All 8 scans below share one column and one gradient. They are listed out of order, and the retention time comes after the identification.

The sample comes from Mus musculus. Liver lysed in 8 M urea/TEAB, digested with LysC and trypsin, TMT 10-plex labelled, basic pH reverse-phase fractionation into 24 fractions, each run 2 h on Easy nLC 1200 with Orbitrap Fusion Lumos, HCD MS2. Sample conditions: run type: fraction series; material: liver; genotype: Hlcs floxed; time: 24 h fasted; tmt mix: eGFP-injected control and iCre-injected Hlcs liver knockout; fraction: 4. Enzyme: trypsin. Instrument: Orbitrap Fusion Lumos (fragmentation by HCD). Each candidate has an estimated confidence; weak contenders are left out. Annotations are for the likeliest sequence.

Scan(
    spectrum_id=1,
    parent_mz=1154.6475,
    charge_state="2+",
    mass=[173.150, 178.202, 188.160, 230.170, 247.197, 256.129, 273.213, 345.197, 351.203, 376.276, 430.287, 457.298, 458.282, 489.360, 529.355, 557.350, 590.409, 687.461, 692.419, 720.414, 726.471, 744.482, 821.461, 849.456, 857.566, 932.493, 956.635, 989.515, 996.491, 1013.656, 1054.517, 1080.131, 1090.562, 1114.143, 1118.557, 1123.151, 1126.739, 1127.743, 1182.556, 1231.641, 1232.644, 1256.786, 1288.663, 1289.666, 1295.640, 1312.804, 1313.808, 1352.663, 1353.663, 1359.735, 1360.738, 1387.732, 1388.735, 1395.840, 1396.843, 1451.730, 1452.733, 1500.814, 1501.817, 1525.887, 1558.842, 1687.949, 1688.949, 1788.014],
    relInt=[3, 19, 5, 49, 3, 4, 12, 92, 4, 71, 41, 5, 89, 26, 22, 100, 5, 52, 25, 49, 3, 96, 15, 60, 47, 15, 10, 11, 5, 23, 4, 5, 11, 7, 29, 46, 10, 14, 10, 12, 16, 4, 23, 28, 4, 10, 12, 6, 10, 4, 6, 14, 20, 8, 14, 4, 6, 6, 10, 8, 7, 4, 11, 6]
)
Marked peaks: 376.276 (y1), 489.360 (y2), 590.409 (y3), 687.461 (y4), 744.482 (y5), 857.566 (y6), 956.635 (y7), 1013.656 (y8), 1126.739 (y9), 1312.804 (y11), 345.197 (b1), 458.282 (b2), 557.350 (b3), 720.414 (b4), 849.456 (b5), 996.491 (b6), 1182.556 (b8), 1295.640 (b9), 1352.663 (b10), 1451.730 (b11), 726.471 (y5-H2O), 1395.840 (y12-CH4SO), 1687.949 (y14-CH4SO), 932.493 (b6-CH4SO), 989.515 (b7-CH4SO), 1118.557 (b8-CH4SO), 1231.641 (b9-CH4SO), 1288.663 (b10-CH4SO), 1387.732 (b11-CH4SO), 1500.814 (b12-CH4SO), 430.287 (a2), 529.355 (a3), 692.419 (a4), 821.461 (a5), 256.129 (internal GPT), 230.170 (cleaved tag), 1127.743 (y9 13C), 1232.644 (b9-CH4SO 13C), 1289.666 (b10-CH4SO 13C), 1313.808 (y11 13C), 1388.735 (b11-CH4SO 13C), 1452.733 (b11 13C), 1501.817 (b12-CH4SO 13C)
Sequence: (+229.16)-DIVYEM(+15.99)GELGVLGPTIK(+229.16) (prob. 99%)
Elution time: 66.7 minutes

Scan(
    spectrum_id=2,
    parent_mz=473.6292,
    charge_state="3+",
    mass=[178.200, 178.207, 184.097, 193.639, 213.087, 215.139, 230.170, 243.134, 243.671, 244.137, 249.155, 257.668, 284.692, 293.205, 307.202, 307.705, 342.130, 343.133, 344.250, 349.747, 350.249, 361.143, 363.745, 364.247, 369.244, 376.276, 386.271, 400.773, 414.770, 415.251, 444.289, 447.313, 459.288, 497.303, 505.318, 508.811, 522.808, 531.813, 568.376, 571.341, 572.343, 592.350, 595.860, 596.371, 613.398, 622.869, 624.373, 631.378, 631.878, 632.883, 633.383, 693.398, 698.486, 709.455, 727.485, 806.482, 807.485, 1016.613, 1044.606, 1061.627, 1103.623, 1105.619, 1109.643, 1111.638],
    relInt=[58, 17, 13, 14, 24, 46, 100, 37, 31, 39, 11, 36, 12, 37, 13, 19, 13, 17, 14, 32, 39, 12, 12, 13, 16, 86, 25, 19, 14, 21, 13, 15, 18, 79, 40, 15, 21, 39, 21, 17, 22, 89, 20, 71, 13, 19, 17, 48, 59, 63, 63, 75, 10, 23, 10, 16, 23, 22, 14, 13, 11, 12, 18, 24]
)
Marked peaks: 376.276 (y1), 505.318 (y2), 592.350 (y3), 693.398 (y4), 806.482 (y5), 386.271 (b1), 193.639 (b1²⁺), 257.668 (b2²⁺), 613.398 (b3), 307.202 (b3²⁺), 363.745 (b4²⁺), 497.303 (b2-NH3), 249.155 (b2-NH3²⁺), 596.371 (b3-NH3), 709.455 (b4-NH3), 230.170 (cleaved tag)
Sequence: (+229.16)-RQVLTSEK(+229.16) (prob. 99%)
Elution time: 27.6 minutes

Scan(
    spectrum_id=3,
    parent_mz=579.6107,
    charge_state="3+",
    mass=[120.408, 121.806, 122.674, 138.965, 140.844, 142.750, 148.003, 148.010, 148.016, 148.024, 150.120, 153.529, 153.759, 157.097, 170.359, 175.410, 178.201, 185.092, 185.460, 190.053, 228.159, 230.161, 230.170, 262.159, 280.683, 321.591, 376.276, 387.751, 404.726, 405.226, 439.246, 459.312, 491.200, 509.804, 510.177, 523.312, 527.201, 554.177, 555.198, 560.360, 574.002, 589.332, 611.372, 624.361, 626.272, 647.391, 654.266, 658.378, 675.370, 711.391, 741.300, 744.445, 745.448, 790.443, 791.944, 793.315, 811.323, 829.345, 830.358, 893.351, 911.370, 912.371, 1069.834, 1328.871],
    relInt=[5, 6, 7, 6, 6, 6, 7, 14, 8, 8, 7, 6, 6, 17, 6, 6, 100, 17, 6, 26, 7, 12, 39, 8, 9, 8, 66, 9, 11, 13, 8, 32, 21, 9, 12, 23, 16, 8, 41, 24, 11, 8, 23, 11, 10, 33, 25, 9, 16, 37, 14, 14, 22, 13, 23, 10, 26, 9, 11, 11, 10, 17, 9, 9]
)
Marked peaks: 376.276 (y1), 523.312 (y2), 262.159 (y2²⁺), 624.361 (y3), 711.391 (y4), 404.726 (y5²⁺), 190.053 (b1), 555.198 (b4), 654.266 (b5), 741.300 (b6), 459.312 (y2-CH4SO), 230.161 (y2-CH4SO²⁺), 560.360 (y3-CH4SO), 647.391 (y4-CH4SO), 744.445 (y5-CH4SO), 491.200 (b4-CH4SO), 911.370 (b8-H2O), 527.201 (a4), 626.272 (a5), 230.170 (cleaved tag)
Sequence: (+42.01)-M(+15.99)NNHVSSTPSTM(+15.99)K(+229.16) (prob. 99%)
Elution time: 19.9 minutes

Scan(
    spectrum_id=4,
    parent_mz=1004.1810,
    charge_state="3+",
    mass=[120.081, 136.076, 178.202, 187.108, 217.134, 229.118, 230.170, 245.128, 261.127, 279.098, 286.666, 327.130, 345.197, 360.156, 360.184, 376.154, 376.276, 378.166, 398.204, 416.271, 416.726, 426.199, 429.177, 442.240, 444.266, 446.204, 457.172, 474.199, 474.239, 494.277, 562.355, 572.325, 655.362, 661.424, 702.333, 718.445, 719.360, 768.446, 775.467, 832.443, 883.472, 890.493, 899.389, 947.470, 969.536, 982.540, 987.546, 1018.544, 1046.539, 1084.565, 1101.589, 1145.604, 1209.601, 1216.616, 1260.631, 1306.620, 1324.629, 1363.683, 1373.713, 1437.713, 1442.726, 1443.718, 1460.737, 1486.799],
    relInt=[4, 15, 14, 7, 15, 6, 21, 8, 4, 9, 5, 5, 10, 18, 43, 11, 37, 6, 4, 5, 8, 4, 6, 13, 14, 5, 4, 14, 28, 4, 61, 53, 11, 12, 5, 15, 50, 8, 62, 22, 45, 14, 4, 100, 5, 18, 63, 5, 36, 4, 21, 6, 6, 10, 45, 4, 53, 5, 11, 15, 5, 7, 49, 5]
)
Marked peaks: 376.276 (y1), 562.355 (y2), 661.424 (y3), 718.445 (y4), 775.467 (y5), 890.493 (y6), 987.546 (y7), 494.277 (y7²⁺), 1101.589 (y8), 1216.616 (y9), 1363.683 (y10), 1460.737 (y11), 345.197 (b1), 444.266 (b2), 572.325 (b3), 719.360 (b4), 832.443 (b5), 947.470 (b6), 1046.539 (b7), 1209.601 (b8), 1324.629 (b9), 1437.713 (b10), 969.536 (y7-H2O), 1084.565 (y8-NH3), 1442.726 (y11-H2O), 1443.718 (y11-NH3), 655.362 (b4-CH4SO), 702.333 (b4-NH3), 768.446 (b5-CH4SO), 883.472 (b6-CH4SO), 982.540 (b7-CH4SO), 1145.604 (b8-CH4SO), 1260.631 (b9-CH4SO), 1306.620 (b9-H2O), 1373.713 (b10-CH4SO), 1486.799 (b11-CH4SO), 416.271 (a2), 1018.544 (a7), 217.134 (internal PF-CO), 229.118 (internal LD), 245.128 (internal PF), 261.127 (internal M(+15.99)L), 279.098 (internal YD), 327.130 (internal DNP), 360.156 (internal PFD), 376.154 (internal M(+15.99)LD), 378.166 (internal DVY), 426.199 (internal PDGGV), 474.199 (internal PFDN), 120.081 (immonium F), 136.076 (immonium Y), 230.170 (cleaved tag)
Sequence: (+229.16)-DVQM(+15.99)LDVYDLIPFDNPDGGVWK(+229.16) (prob. 99%)
Elution time: 79.5 minutes

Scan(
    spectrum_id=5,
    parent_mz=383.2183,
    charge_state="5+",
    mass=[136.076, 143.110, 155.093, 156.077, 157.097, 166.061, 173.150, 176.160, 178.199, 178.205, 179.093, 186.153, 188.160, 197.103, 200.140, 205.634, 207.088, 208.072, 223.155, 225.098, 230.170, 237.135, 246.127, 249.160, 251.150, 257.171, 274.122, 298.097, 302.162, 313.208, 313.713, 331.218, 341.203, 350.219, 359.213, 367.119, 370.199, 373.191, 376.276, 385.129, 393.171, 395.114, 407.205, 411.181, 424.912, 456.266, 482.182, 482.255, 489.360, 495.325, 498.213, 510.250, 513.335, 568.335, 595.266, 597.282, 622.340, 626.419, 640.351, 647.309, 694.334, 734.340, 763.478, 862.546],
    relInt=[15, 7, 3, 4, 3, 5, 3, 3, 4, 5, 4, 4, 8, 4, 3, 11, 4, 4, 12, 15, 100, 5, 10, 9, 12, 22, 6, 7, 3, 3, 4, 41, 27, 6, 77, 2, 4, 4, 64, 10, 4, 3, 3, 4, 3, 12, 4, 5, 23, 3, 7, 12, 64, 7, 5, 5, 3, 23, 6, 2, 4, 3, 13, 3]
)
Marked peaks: 376.276 (y1), 513.335 (y2), 257.171 (y2²⁺), 626.419 (y3), 313.713 (y3²⁺), 763.478 (y4), 862.546 (y5), 568.335 (y7²⁺), 424.912 (y8³⁺), 359.213 (b1), 456.266 (b2), 640.351 (b4), 495.325 (y2-H2O), 622.340 (b4-H2O), 331.218 (a1), 197.103 (internal SH-CO), 207.088 (internal SH-H2O), 223.155 (internal HL-CO), 225.098 (internal SH), 237.135 (internal VH), 246.127 (internal C(+57.02)L-CO), 251.150 (internal HL), 274.122 (internal C(+57.02)L), 298.097 (internal HC(+57.02)), 350.219 (internal LVH), 367.119 (internal SHC(+57.02)-H2O), 373.191 (internal C(+57.02)LV), 385.129 (internal SHC(+57.02)), 411.181 (internal HC(+57.02)L), 482.182 (internal PSHC(+57.02)), 498.213 (internal SHC(+57.02)L), 510.250 (internal HC(+57.02)LV), 595.266 (internal PSHC(+57.02)L), 694.334 (internal PSHC(+57.02)LV), 230.170 (cleaved tag)
Sequence: (+229.16)-EPPSHC(+57.02)LVHLHK(+229.16) (prob. 99%)
Elution time: 34.4 minutes

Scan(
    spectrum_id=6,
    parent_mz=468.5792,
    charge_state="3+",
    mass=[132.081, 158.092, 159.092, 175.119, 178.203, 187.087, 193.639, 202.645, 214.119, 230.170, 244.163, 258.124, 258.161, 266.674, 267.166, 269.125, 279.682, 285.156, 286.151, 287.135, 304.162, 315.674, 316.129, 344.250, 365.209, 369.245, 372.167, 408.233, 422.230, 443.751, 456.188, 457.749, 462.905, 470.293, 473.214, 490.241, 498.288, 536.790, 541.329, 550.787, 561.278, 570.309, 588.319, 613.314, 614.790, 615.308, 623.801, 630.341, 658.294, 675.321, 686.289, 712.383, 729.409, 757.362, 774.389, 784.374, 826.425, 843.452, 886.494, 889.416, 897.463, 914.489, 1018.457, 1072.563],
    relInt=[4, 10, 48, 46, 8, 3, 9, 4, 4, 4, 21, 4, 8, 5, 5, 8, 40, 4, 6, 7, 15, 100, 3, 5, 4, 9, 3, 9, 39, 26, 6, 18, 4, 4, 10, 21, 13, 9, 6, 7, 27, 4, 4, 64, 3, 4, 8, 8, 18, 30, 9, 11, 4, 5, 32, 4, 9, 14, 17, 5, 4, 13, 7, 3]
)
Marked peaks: 175.119 (y1), 304.162 (y2), 490.241 (y3), 561.278 (y4), 675.321 (y5), 774.389 (y6), 889.416 (y7), 1018.457 (y8), 193.639 (b1²⁺), 258.161 (b2²⁺), 630.341 (b3), 315.674 (b3²⁺), 729.409 (b4), 365.209 (b4²⁺), 843.452 (b5), 422.230 (b5²⁺), 914.489 (b6), 457.749 (b6²⁺), 550.787 (b7²⁺), 615.308 (b8²⁺), 158.092 (y1-NH3), 286.151 (y2-H2O), 287.135 (y2-NH3), 473.214 (y3-NH3), 658.294 (y5-NH3), 757.362 (y6-NH3), 498.288 (b2-NH3), 613.314 (b3-NH3), 712.383 (b4-NH3), 826.425 (b5-NH3), 897.463 (b6-NH3), 886.494 (a6), 462.905 (precursor-NH3³⁺), 214.119 (internal VN), 258.124 (internal AW), 285.156 (internal VNA), 316.129 (internal WE), 372.167 (internal NAW), 159.092 (immonium W), 230.170 (cleaved tag)
Sequence: (+229.16)-REDVNAWER (prob. 99%)
Elution time: 32.3 minutes

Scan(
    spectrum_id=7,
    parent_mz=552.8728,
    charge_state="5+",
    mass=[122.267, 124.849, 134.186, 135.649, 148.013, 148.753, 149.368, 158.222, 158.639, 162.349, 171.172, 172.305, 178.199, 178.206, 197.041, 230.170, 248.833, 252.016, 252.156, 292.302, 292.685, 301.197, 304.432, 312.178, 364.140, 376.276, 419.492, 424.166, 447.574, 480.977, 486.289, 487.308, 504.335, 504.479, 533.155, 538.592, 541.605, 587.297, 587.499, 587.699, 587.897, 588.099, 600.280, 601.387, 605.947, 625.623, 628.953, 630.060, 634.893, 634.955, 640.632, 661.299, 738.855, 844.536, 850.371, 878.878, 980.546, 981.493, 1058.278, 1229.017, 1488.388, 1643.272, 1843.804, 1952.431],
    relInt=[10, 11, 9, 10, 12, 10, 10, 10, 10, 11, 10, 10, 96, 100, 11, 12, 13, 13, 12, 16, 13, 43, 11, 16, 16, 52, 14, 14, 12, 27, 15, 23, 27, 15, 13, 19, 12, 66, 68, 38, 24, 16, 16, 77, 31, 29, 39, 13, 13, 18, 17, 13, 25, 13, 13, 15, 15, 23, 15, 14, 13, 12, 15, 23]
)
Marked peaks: 376.276 (y1), 504.335 (y2), 601.387 (y3), 301.197 (y3²⁺), 486.289 (b2), 312.178 (b3²⁺), 981.493 (b6), 738.855 (b10²⁺), 538.592 (b11³⁺), 605.947 (b13³⁺), 634.955 (b14³⁺), 487.308 (y2-NH3), 292.685 (y3-NH3²⁺), 230.170 (cleaved tag)
Sequence: (+229.16)-QQHTQEHTQEHSDSQEPQK(+229.16) (prob. 99%)
Elution time: 11.2 minutes

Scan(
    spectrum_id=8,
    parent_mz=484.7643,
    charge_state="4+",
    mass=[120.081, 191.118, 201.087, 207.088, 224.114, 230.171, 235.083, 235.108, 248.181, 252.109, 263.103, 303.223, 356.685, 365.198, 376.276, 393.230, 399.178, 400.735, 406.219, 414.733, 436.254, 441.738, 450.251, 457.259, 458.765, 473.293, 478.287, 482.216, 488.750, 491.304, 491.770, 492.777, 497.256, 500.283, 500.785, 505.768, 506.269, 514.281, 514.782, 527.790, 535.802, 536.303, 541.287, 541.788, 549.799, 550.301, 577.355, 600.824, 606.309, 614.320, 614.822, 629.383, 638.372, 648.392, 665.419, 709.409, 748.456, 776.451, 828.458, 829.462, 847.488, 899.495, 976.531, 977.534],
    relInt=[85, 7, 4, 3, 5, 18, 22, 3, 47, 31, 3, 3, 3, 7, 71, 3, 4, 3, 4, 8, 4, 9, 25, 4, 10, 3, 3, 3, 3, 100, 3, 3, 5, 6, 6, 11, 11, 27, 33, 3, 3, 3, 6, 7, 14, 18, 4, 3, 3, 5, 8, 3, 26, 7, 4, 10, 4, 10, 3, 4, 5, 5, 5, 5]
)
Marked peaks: 376.276 (y1), 491.304 (y2), 638.372 (y3), 709.409 (y4), 365.198 (b4²⁺), 828.458 (b5), 414.733 (b5²⁺), 899.495 (b6), 450.251 (b6²⁺), 514.281 (b7²⁺), 549.799 (b8²⁺), 614.320 (b9²⁺), 473.293 (y2-H2O), 356.685 (b4-NH3²⁺), 406.219 (b5-NH3²⁺), 441.738 (b6-NH3²⁺), 505.768 (b7-NH3²⁺), 541.287 (b8-NH3²⁺), 201.087 (internal AE), 235.108 (internal FD-CO), 263.103 (internal FD), 120.081 (immonium F), 230.171 (cleaved tag), 506.269 (b7-NH3²⁺ 13C), 514.782 (b7²⁺ 13C), 541.788 (b8-NH3²⁺ 13C), 550.301 (b8²⁺ 13C)
Sequence: (+229.16)-NHFTVAQAEAFDK(+229.16) (prob. 99%)
Elution time: 43.7 minutes